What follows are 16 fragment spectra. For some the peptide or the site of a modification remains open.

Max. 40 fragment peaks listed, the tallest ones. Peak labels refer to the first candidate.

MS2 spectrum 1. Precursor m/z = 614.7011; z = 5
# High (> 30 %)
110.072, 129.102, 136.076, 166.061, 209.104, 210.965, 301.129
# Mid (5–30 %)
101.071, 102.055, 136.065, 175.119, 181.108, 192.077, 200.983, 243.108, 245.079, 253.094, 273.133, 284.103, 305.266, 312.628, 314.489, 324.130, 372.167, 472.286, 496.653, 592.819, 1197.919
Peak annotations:
301.129 → b2
136.076 → imm Y
110.072 → imm H
209.104 → int(HA)
101.071 → imm Q
472.286 → y4
592.819 → y10(2+)
175.119 → y1
372.167 → b3
273.133 → a2
102.055 → imm E
181.108 → int(HA-28)
253.094 → int(HD)
243.108 → int(NQ)
324.130 → int(AHD)
312.628 → b5(2+)
Putative peptide: YHAHDEANQYKEGDKVEIQEGRPLSR
Reliability: 60%
Observed mass: 3068.469 Da

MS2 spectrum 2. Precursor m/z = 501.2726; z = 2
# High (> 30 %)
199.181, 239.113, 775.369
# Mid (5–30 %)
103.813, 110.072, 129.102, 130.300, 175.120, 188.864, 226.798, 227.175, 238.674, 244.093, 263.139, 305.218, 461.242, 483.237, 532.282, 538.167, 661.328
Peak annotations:
199.181 → a2
775.369 → y7
532.282 → y5
175.120 → y1
227.175 → b2
661.328 → y6
244.093 → int(NE)
461.242 → y4
Putative peptide: LINEANATR
Reliability: 99%
Calculated mass: 1000.5302 Da
Error: +0.5 ppm
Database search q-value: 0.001
Protein: Ribosome-binding factor A (rbfA, Q0K9C0)
Protein positions: 110-118
Observed mass: 1000.531 Da

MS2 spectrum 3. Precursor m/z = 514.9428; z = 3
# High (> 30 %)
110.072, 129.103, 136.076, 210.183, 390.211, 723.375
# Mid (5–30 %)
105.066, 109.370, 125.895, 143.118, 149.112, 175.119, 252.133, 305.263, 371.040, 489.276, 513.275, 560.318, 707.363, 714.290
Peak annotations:
110.072 → imm H
136.076 → imm Y
390.211 → y4
723.375 → y7
560.318 → y6
489.276 → y5
175.119 → y1
707.363 → b6
513.275 → b4
Putative peptide: LRNEHGIYAVGTGR
Reliability: 99%
Calculated mass: 1541.8063 Da
Error: +0.2 ppm
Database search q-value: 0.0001
Protein: Aminotransferase (tyrB1, Q0KCH9)
Protein positions: 363-376
Observed mass: 1541.807 Da

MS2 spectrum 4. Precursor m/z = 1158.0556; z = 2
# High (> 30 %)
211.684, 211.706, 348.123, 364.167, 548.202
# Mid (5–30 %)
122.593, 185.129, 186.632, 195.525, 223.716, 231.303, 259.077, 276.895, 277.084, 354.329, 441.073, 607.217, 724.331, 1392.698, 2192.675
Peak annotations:
364.167 → y3
348.123 → int(AEM(+15.99))
1392.698 → y12
724.331 → y6
185.129 → b2
Putative peptide: LAEM(+15.99)EAYVLENNVVNFVC(+57.02)GK
Reliability: 60%
Observed mass: 2314.097 Da

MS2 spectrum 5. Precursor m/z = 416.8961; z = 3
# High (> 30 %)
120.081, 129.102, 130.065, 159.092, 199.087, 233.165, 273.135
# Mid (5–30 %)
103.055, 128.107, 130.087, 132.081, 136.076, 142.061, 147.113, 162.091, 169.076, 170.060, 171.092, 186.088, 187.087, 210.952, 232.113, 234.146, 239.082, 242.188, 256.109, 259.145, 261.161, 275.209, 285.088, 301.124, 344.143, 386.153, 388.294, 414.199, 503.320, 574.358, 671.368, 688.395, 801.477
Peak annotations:
120.081 → imm F
129.102 → y1-18
159.092 → imm W
273.135 → a2
233.165 → int(FL-28)
147.113 → y1
688.395 → y6
275.209 → y2
130.087 → y1-17
186.088 → int(NA)
388.294 → y3
301.124 → b2
503.320 → y4
574.358 → y5
242.188 → int(IK)
801.477 → y7
671.368 → y6-17
261.161 → int(FL)
414.199 → int(LNAD)
Putative peptide: NWFLNADIKK
Reliability: 99%
Calculated mass: 1247.6663 Da
Error: +0.2 ppm
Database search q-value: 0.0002
Protein: OmpW family protein (ompW2, Q0K538)
Protein positions: 173-182
Observed mass: 1247.666 Da

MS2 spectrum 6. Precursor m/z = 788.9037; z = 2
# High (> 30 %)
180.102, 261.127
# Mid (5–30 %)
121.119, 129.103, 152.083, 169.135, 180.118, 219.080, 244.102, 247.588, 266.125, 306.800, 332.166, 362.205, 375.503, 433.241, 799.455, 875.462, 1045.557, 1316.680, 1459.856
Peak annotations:
261.127 → b2
433.241 → y5
332.166 → b3
875.462 → y10
1045.557 → y12
1316.680 → y15
362.205 → y4
129.103 → y1-18
Putative peptide: LM(+15.99)AEAGLSAGQVAGTGK
Reliability: 90%
Calculated mass: 1575.7927 Da
Error: +0.1 ppm
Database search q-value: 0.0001
Protein: Dihydrolipoyllysine-residue succinyltransferase component of 2-oxoglutarate dehydrogenase complex (sucB, P52993)
Protein positions: 123-139
Observed mass: 1575.793 Da

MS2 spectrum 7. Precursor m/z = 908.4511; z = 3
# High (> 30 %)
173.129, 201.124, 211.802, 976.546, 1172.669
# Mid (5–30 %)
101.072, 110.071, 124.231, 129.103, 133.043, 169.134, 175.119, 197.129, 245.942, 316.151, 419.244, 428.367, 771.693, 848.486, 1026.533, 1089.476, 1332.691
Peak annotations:
173.129 → a2
1172.669 → y11
201.124 → b2
976.546 → y9
419.244 → y3
1332.691 → y12
133.043 → imm C(cam)
848.486 → y7
175.119 → y1
169.134 → int(PV-28)
316.151 → b3
197.129 → int(PV)
Putative peptide: TVDSELSGNM(+15.99)IDLC(+57.02)PVGALTSKPFR
Reliability: 90%
Calculated mass: 2722.3306 Da
Error: +0.3 ppm
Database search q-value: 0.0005
Protein: NADH-quinone oxidoreductase (nuoG, Q0KCS4)
Protein positions: 184-208
Observed mass: 2722.331 Da

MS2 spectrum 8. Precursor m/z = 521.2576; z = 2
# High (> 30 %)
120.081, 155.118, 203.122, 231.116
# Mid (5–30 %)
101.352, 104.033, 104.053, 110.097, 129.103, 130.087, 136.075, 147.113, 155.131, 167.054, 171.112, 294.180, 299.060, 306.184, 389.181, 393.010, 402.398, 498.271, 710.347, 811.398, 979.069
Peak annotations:
203.122 → a2
120.081 → imm F
231.116 → b2
104.053 → imm M
129.103 → y1-18
811.398 → y7
147.113 → y1
294.180 → y2
498.271 → y4
710.347 → y6
130.087 → y1-17
Putative peptide: VMTPDGFFK
Reliability: 99%
Calculated mass: 1040.5001 Da
Error: +0.5 ppm
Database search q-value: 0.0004
Protein: Long-chain-fatty-acid--CoA ligase (fadD3, Q0K6K9)
Protein positions: 431-439
Observed mass: 1040.501 Da

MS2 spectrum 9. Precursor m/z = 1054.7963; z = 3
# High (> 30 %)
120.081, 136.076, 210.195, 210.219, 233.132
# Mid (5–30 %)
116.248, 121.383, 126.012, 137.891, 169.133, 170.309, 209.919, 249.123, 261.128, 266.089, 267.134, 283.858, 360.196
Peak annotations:
233.132 → a2
120.081 → imm F
136.076 → imm Y
261.128 → b2
360.196 → b3
Putative peptide: M(+15.99)LVDGEC(+57.02)DHLPEQAFYM(+15.99)VGSIDEAFEK
Reliability: 60%
Observed mass: 3161.367 Da

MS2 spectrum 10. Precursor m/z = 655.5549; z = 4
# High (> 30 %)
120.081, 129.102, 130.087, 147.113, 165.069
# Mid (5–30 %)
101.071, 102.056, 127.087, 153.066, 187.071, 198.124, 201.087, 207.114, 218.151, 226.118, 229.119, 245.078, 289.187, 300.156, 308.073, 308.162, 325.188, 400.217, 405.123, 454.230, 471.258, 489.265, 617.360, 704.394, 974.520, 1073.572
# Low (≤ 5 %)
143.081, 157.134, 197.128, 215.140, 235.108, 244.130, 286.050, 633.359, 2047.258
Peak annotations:
129.102 → y1-18
120.081 → imm F
147.113 → y1
130.087 → y1-17
974.520 → y9
489.265 → y5
308.073 → b2
300.156 → int(LDA)
102.056 → imm E
289.187 → y3
218.151 → y2
617.360 → y6
400.217 → y4-18
1073.572 → y10
471.258 → y5-18
Putative peptide: M(+15.99)C(+57.02)SFM(+15.99)SDDKLDALVDELKAEAAK
Reliability: 90%
Calculated mass: 2618.1914 Da
Error: -0.3 ppm
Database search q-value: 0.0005
Protein: NADH dehydrogenase chain E (nuoE, Q0KCS6)
Protein positions: 142-164
Observed mass: 2618.190 Da

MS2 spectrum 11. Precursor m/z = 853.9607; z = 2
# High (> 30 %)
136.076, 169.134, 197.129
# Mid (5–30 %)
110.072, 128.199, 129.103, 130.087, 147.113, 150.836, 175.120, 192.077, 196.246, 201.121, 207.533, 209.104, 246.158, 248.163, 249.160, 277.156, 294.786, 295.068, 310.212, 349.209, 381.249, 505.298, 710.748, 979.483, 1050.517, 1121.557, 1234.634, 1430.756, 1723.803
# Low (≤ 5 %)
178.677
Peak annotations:
169.134 → int(PV-28)
197.129 → int(PV)
136.076 → imm Y
249.160 → a2
310.212 → int(LPV)
1121.557 → y11
1234.634 → y12
1050.517 → y10
349.209 → y3
277.156 → b2
381.249 → int(PVLA)
979.483 → y9
1430.756 → y14
505.298 → y5
147.113 → y1
129.103 → y1-18
130.087 → y1-17
201.121 → int(VT)
248.163 → y2
Putative peptide: YLPVLAATNMQGVTTK
Reliability: 99%
Calculated mass: 1705.9073 Da
Error: -0.3 ppm
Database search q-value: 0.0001
Protein: ABC-type transporter, periplasmic component: HAAT family (H16_A3630, Q0K5N4)
Protein positions: 334-349
Observed mass: 1705.907 Da

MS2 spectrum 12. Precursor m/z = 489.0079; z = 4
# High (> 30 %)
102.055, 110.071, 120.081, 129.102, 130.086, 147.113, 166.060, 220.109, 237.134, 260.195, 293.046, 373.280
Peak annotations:
147.113 → y1
110.071 → imm H
129.102 → y1-18
102.055 → imm E
130.086 → y1-17
237.134 → b2
373.280 → y3
260.195 → y2
Putative peptide: VHEIRLDC(+57.02)DEDVVLLK
Reliability: 60%
Lower-ranked matches: VHELRLDC(+57.02)DEDVVLLK, probability 30%
Leucine and isoleucine cannot be told apart here.
Observed mass: 1952.002 Da

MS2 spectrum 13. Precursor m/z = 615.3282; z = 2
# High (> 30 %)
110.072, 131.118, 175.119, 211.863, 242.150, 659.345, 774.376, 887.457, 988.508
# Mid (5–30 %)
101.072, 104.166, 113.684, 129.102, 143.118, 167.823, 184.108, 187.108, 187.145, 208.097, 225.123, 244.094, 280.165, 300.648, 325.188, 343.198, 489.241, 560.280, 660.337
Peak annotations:
988.508 → y9
242.150 → b2
774.376 → y7
887.457 → y8
175.119 → y1
659.345 → y6
560.280 → y5
225.123 → b2-17
101.072 → imm Q
244.094 → int(NE)
325.188 → b3-18
343.198 → b3
489.241 → y4
Putative peptide: LQTIDVAANER
Reliability: 99%
Calculated mass: 1228.6412 Da
Error: +0.6 ppm
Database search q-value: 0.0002
Protein: Protein HflC (hflC1, Q0K970)
Protein positions: 66-76
Observed mass: 1228.642 Da

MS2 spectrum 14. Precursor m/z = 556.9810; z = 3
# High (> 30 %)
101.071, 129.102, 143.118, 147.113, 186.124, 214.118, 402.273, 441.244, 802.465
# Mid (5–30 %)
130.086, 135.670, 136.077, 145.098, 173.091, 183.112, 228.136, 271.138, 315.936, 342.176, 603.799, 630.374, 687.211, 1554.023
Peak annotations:
101.071 → a2
147.113 → y1
129.102 → y1-18
214.118 → int(VN)
441.244 → b5
802.465 → y8
402.273 → y4
186.124 → int(VN-28)
630.374 → y6
342.176 → b4
145.098 → int(TA-28)
130.086 → y1-17
173.091 → int(TA)
228.136 → b3
271.138 → int(GVN)
Putative peptide: AGVNVQGLQTALDAAIK
Reliability: 90%
Calculated mass: 1667.9206 Da
Error: +0.3 ppm
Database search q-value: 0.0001
Protein: Chaperone protein ClpB (clpB1, Q0K9H5)
Protein positions: 53-69
Observed mass: 1667.921 Da

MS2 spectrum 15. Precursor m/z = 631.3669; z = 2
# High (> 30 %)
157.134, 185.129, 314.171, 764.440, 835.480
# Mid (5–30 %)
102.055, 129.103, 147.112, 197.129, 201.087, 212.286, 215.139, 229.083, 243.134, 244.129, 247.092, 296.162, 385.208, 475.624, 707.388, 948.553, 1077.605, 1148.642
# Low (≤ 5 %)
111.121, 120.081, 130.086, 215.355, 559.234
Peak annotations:
185.129 → b2
314.171 → b3
157.134 → a2
835.480 → y7
764.440 → y6
201.087 → int(AE)
1077.605 → y9
948.553 → y8
215.139 → int(EI-28)
1148.642 → y10
102.055 → imm E
129.103 → y1-18
147.112 → y1
243.134 → int(EI)
296.162 → b3-18
385.208 → int(AEIA)
130.086 → y1-17
Putative peptide: LAEIAGQYLRK
Reliability: 50%
Lower-ranked matches: IAEIAGQYLRK, probability 50%
Leucine and isoleucine cannot be told apart here.
Observed mass: 1260.719 Da

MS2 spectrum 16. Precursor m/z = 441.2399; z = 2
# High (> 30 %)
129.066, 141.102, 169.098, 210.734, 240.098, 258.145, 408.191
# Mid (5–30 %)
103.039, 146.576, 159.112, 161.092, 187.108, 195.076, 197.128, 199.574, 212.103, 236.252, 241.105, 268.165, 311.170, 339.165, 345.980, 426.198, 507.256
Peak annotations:
258.145 → y3
169.098 → int(PA)
240.098 → b2
141.102 → int(PA-28)
408.191 → b4-18
339.165 → b3
426.198 → b4
507.256 → b5-18
268.165 → int(VPA)
187.108 → int(VS)
197.128 → int(VP)
311.170 → a3
212.103 → a2
161.092 → y2
159.112 → int(VS-28)
Putative peptide: (-17.03)-QQVSVVPAA
Reliability: 99%
Calculated mass: 880.4654 Da
Error: -0.2 ppm
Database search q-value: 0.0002
Protein: Large ribosomal subunit protein bL27 (rpmA, Q0K6P5)
Protein positions: 78-86
Observed mass: 880.465 Da

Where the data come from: The origin of the sample is Cupriavidus necator H16. Proteins were digested with trypsin. The experiment used Q Exactive HF as its mass spectrometer. Charge deconvolution was applied to those fragments whose charge was readable.